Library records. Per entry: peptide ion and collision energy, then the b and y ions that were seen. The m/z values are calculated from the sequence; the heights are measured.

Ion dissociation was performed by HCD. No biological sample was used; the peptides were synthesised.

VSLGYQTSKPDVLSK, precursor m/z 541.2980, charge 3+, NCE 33
147.113 324 y1
187.108 488 b2
234.145 433 y2
347.229 143 y3
446.297 195 y4
487.779 71 y9 2+
520.277 30 b5
551.809 186 y10 2+
588.798 29 b11 2+
633.340 212 y11 2+
658.377 477 y6
661.851 999 y12 2+
718.393 816 y13 2+
749.383 40 b7
761.909 914 y14 2+
786.472 81 y7
873.504 187 y8
974.552 321 y9
1102.610 95 y10
1322.695 46 y12

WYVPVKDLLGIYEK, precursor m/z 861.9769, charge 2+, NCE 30
147.113 77 y1
276.155 71 y2
350.150 999 b2
439.219 159 y3
449.218 163 b3
539.811 58 y9 2+
546.271 17 b4
552.303 24 y4
586.329 4 b10 2+
589.345 28 y10 2+
609.324 130 y5
637.871 572 y11 2+
642.871 9 b11 2+
645.340 14 b5
687.406 331 y12 2+
722.408 55 y6
768.937 30 y13 2+
835.492 75 y7
888.461 16 b7
950.519 119 y8
1001.545 14 b8
1078.614 131 y9
1114.630 17 b9
1171.651 27 b10
1177.683 46 y10
1274.735 886 y11
1284.735 39 b11
1373.804 95 y12
1447.798 15 b12
1536.867 15 y13
1576.841 12 b13

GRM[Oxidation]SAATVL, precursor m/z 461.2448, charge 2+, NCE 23
132.102 334 y1
231.170 286 y2
295.639 11 b6 2+
332.218 27 y3
346.163 216 b7 2+
361.165 8 b3
395.697 359 b8 2+
448.197 14 b4
519.234 47 b5
590.271 205 b6
691.319 999 b7
790.388 686 b8

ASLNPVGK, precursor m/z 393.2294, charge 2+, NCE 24
147.113 369 y1
159.076 427 b2
204.134 305 y2
314.195 193 y6 2+
357.711 335 y7 2+
386.203 93 b4
400.255 999 y4
514.298 540 y5
627.382 911 y6
714.414 516 y7

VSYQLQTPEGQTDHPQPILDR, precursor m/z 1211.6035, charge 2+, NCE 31
175.119 395 y1
187.108 35 b2
290.146 109 y2
403.230 145 y3
478.230 270 b4
591.314 198 b5
613.367 546 y5
688.849 59 y12 2+
719.372 110 b6
741.425 70 y6
801.897 286 y14 2+
820.420 126 b7
838.478 999 y7
852.421 239 y15 2+
916.450 61 y16 2+
972.992 168 y17 2+
975.537 728 y8
1037.022 56 y18 2+
1090.564 93 y9
1118.553 60 y19 2+
1162.069 74 y20 2+
1191.612 111 y10
1376.692 198 y12
1447.670 74 b13
1505.734 37 y13
1584.729 199 b14
1602.787 929 y14
1703.835 256 y15
1809.840 78 b16
1831.893 111 y16

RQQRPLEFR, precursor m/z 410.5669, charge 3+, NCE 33
175.119 380 y1
207.116 15 b3 2+
226.119 88 y3 2+
285.167 800 b2
322.187 507 y2
331.187 211 y5 2+
333.693 13 b5 2+
390.235 142 b6 2+
409.238 64 y6 2+
413.226 313 b3
451.230 528 y3
454.757 708 b7 2+
473.267 211 y7 2+
528.291 262 b8 2+
537.296 819 y8 2+
564.314 331 y4
569.327 26 b4
661.367 999 y5

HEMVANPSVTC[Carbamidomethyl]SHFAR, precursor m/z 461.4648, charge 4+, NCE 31
175.119 179 y1
246.156 155 y2
265.645 74 y4 2+
267.109 600 b2
309.161 52 y5 2+
387.854 526 y10 3+
389.177 206 y6 2+
390.179 38 b7 2+
393.224 376 y3
398.149 611 b3
439.701 806 y7 2+
489.235 335 y8 2+
497.218 999 b4
530.283 220 y4
532.751 568 y9 2+
533.753 62 b10 2+
568.255 715 b5
569.264 183 y15 3+
581.277 735 y10 2+
617.315 458 y5
682.298 373 b6
777.346 459 y6
779.350 30 b7
878.394 759 y7
977.462 204 y8
1064.494 246 y9

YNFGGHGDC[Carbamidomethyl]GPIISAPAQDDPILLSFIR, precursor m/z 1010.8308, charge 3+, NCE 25
175.119 44 y1
278.114 53 b2
288.203 28 y2
425.182 12 b3
435.271 54 y3
479.808 39 y8 2+
482.203 5 b4
522.303 198 y4
533.196 11 b10 2+
537.321 4 y9 2+
539.225 4 b5
581.722 82 b11 2+
635.388 101 y5
638.264 280 b12 2+
676.284 19 b6
694.806 170 b13 2+
733.305 6 b7
738.322 102 b14 2+
742.909 999 y13 2+
748.472 81 y6
773.841 78 b15 2+
778.428 162 y14 2+
821.944 24 y15 2+
848.332 23 b8
857.886 9 b17 2+
861.556 10 y7
878.486 22 y16 2+
921.915 10 b18 2+
958.608 195 y8
979.429 8 b19 2+
983.554 5 y18 2+
1008.363 17 b9
1036.942 9 b20 2+
1065.384 38 b10
1073.635 70 y9
1142.010 10 b22 2+
1162.437 3 b11
1188.662 101 y10
1198.552 12 b23 2+
1255.094 7 b24 2+
1275.521 96 b12
1316.721 61 y11
1387.758 41 y12
1388.605 78 b13
1475.637 39 b14
1484.811 424 y13
1546.674 160 b15
1555.848 27 y14
1642.880 52 y15
1714.764 5 b17
1755.964 6 y16

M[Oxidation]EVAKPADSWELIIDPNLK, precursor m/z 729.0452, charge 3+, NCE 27
147.113 70 y1
260.197 45 y2
277.085 172 b2
376.154 219 b3
406.747 43 y7 2+
447.191 104 b4
463.289 21 y8 2+
471.293 967 y4
473.221 34 b9 2+
566.261 183 b10 2+
575.286 88 b5
586.320 346 y5
630.782 804 b11 2+
687.324 261 b12 2+
699.404 999 y6
743.376 20 b7
812.488 678 y7
858.403 68 b8
869.972 40 y15 2+
905.491 55 y16 2+
925.572 490 y8
945.435 182 b9
955.025 75 y17 2+
1054.614 164 y9
1131.514 145 b10
1260.557 172 b11
1373.641 63 b12

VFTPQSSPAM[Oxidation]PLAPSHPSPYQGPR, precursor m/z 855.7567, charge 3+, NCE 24
247.144 379 b2
348.192 330 b3
451.230 32 y8 2+
519.759 14 y9 2+
573.303 44 b5
611.802 245 y11 2+
647.320 59 y12 2+
660.335 52 b6
717.368 18 y6
747.367 72 b7
752.389 454 y14 2+
804.400 17 y7
825.906 45 y15 2+
832.909 11 b16 2+
844.420 66 b8
861.425 41 y16 2+
901.453 245 y8
909.951 870 y17 2+
953.467 351 y18 2+
996.983 522 y19 2+
1061.013 111 y20 2+
1062.492 39 b10
1109.539 999 y21 2+
1160.063 145 y22 2+
1222.596 174 y11
1293.633 18 y12
1343.666 14 b13
1503.770 36 y14

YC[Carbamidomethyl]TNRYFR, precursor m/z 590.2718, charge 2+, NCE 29
175.119 999 y1
322.187 182 y2
324.101 469 b2
378.201 54 y5 2+
428.725 231 y6 2+
485.251 278 y3
508.740 237 y7 2+
695.293 245 b5
856.442 48 y6
858.356 178 b6
1005.425 651 b7